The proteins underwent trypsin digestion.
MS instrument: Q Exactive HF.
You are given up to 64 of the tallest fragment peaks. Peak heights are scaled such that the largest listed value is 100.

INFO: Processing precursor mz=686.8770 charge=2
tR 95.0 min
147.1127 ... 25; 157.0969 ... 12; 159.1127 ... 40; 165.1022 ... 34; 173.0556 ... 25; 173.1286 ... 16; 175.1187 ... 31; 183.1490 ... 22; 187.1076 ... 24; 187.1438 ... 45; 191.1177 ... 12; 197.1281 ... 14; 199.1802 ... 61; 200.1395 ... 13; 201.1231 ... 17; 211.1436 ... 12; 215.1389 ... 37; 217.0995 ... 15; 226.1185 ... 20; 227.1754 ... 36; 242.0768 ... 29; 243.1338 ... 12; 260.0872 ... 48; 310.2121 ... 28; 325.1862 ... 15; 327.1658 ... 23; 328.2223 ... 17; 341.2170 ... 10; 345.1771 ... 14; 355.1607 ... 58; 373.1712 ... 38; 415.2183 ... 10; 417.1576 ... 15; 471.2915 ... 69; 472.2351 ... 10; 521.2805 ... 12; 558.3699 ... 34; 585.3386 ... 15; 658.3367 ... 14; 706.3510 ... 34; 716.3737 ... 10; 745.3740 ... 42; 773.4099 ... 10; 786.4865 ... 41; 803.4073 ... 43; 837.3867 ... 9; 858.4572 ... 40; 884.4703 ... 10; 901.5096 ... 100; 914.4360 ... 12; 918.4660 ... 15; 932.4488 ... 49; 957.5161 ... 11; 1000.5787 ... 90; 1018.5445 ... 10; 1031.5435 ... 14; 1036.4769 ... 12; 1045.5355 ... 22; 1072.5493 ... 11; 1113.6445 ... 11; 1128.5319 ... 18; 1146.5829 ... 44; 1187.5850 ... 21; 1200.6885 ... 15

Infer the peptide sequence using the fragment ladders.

Precursor m/z = 686.8770, charge = 2+, neutral mass = 1371.739 Da.

The y ladder begins at 19.018 (water plus a proton) and is read from the C-terminus:
y1 147.1127: +128.0949 = K
y? 471.2915: +324.1788 = residues not identified by this step
y? 585.3386: +114.0471 = N
y? 716.3737: +131.0351 = M
y? 803.4073: +87.0336 = S
y? 932.4488: +129.0415 = E
y? 1045.5355: +113.0867 = L/I
y? 1146.5829: +101.0474 = T
From the last y ion to the whole peptide (MH+): 226.16 = a gap consistent with L/I + L/I

b ladder from the N-terminus, baseline proton = 1.007:
b2 227.1754: +226.1681 = a gap consistent with L/I + L/I
b3 328.2223: +101.0469 = T

Reading, N- to C-terminus: <gap 226.1681>TLESMN<gap 324.1788>K (unresolved stretches are given as masses). I and L are not distinguished.

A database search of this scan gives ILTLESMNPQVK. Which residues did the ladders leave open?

- IL: calculated 226.168, observed 226.1681
- PQV: calculated 324.180, observed 324.1788
Total: 1371.743 Da calculated, 1371.739 Da from the precursor.

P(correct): 99%
Explained peaks:
| m/z | ion |
|---|---|
| 147.1127 | y(1) |
| 471.2915 | y(4) |
| 585.3386 | y(5) |
| 716.3737 | y(6) |
| 803.4073 | y(7) |
| 932.4488 | y(8) |
| 1045.5355 | y(9) |
| 1146.5829 | y(10) |
| 227.1754 | b(2) |
| 328.2223 | b(3) |
| 914.4360 | y(8)-H2O |
| 310.2121 | b(3)-H2O |
| 199.1802 | a(2) |
| 325.1862 | int. PQV |